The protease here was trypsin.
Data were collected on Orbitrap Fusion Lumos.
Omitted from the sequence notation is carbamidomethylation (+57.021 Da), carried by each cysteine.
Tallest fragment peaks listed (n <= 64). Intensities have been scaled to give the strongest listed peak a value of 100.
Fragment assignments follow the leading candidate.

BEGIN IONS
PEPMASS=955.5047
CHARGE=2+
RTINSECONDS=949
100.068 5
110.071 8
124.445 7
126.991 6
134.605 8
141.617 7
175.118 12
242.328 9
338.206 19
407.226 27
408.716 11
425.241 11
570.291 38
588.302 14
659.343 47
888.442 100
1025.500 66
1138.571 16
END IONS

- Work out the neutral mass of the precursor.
  Multiplying (m/z − 1.00728) by 2 gives a neutral mass of 1908.995 Da.

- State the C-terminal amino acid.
  Arginine, i.e. R.

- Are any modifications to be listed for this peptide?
  Yes. The peptide carries the following: cyclisation to pyroglutamate on the N-terminus.

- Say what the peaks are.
  175.118 is y1, 888.442 is y8, 1025.500 is y9, 1138.571 is y10, 338.206 is b3, 425.241 is b4, 588.302 is b5, 659.343 is b6, 407.226 is b4-H2O, 570.291 is b5-H2O, 110.071 is imm(H)

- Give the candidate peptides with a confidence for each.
  1. [-17.0265]-QLLSYALIHPATSLEDR (high, 99%)